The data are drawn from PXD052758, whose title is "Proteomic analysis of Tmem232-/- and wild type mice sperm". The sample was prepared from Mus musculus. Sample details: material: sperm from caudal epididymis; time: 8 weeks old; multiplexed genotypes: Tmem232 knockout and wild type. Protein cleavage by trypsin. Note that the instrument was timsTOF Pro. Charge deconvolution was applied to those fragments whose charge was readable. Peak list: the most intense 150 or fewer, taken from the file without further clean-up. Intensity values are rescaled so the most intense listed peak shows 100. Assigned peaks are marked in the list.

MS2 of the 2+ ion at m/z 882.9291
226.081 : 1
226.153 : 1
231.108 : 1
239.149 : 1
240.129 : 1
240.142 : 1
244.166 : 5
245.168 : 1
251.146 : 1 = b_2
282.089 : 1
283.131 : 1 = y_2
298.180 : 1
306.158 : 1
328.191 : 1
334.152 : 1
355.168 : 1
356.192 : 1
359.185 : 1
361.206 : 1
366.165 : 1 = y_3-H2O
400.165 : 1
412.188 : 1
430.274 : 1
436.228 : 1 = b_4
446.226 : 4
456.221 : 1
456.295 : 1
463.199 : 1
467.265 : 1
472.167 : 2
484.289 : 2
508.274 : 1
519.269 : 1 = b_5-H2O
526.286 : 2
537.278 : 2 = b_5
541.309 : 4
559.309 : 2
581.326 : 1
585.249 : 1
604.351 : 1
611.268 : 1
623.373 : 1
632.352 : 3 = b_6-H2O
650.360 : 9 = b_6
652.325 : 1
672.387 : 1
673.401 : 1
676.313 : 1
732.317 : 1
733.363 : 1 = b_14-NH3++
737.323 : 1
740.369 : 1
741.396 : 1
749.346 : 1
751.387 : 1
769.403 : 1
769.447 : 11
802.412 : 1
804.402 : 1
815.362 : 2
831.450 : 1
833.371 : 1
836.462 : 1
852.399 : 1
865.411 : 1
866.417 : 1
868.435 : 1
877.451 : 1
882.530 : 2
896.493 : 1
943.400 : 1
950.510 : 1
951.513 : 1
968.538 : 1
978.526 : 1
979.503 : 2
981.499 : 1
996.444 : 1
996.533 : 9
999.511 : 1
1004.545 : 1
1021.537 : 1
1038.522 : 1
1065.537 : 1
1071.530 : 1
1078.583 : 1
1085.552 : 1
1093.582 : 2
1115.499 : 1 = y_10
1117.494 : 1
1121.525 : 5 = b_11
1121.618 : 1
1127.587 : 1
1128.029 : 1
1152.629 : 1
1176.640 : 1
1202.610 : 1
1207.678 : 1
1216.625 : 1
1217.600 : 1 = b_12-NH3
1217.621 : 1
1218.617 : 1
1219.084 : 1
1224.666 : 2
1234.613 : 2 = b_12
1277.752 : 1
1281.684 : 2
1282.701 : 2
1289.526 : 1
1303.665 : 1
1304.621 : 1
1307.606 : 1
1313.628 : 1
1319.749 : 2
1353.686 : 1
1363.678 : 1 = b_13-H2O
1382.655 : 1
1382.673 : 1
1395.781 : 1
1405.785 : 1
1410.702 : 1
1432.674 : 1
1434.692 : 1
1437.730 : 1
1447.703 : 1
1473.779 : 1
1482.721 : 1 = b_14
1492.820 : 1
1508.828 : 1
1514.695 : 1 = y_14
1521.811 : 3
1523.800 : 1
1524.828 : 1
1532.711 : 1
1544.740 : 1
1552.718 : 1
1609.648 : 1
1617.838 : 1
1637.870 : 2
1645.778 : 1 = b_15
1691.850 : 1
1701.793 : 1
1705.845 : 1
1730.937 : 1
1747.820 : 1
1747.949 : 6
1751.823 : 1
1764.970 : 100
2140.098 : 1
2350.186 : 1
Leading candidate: IHGQTIPSDGDIFTYT
Confidence: 0.90
Chemical formula: C79H117N19O27 | Calculated mass: 1763.8366 Da | Share of listed intensity explained: 11% | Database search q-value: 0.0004 | Source protein: Aldehyde dehydrogenase 1A1 (Aldh1a1, P24549) | Organism: Mus musculus | Termini: one end was not made by the enzyme | Order not shown by the fragments: I1-H2, G3-Q4, P7-D11, F13-T14